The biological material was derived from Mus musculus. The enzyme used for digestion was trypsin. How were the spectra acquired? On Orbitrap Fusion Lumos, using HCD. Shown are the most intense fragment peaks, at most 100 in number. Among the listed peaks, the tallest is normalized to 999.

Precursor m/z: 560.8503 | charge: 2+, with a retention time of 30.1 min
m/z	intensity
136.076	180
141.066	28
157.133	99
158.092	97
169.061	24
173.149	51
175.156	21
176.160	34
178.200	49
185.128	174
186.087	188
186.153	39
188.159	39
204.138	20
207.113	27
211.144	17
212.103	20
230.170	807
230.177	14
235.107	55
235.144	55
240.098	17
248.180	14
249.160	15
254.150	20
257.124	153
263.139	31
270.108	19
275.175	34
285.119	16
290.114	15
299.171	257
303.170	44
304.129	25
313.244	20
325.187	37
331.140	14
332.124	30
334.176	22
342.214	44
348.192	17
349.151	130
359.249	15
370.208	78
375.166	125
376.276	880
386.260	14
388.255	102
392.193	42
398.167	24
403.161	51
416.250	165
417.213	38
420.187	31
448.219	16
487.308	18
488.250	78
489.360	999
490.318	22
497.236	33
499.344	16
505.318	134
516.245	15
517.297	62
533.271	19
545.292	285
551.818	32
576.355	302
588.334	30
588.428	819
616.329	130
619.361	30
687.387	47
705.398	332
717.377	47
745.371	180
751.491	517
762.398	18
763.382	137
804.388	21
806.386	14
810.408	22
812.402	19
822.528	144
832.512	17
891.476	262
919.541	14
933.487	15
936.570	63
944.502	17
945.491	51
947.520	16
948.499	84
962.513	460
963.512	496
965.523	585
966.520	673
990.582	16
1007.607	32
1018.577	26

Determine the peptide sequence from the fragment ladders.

For the precursor at m/z 560.8503 in charge state 2+, the neutral mass is 1119.686 Da.

From the C-terminus, the y series, with water plus one proton (19.018) as its origin:
y1 376.276: +357.258 = K(+229.16)
y2 489.360: +113.084 = L/I
y3 588.428: +99.068 = V
y4 751.491: +163.063 = Y
y5 822.528: +71.037 = A
y6 936.570: +114.042 = N
y7 1007.607: +71.037 = A
Remainder from the last y ion to MH+: 113.09 = L/I

b ions in order from the N-terminus, measured from a proton (1.007):
b2 185.128: +184.121 = possibly A + L/I
b3 299.171: +114.043 = N
b4 370.208: +71.037 = A
b5 533.271: +163.063 = Y
MH+ minus water minus the last b ion: 569.41 = a gap that this step does not resolve

Peptide matched to the spectrum: IANAYVIK[TMT6plex], computed mass 1119.685 Da. The ladders do not distinguish L from I.

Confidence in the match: confident, 99%
Marked peaks: y1 = 376.276; y2 = 489.360; y3 = 588.428; y4 = 751.491; y5 = 822.528; y6 = 936.570; y7 = 1007.607; b2 = 185.128; b3 = 299.171; b4 = 370.208; b5 = 533.271; y1-NH3 = 359.249; y6-NH3 = 919.541; y7-NH3 = 990.582; b5-NH3 = 516.245; a2 = 157.133; a4 = 342.214; int ANA = 257.124; int AYV = 334.176; int NAY = 349.151; int ANAY = 420.187; int NAYV = 448.219; imm Y = 136.076; intact tag = 230.170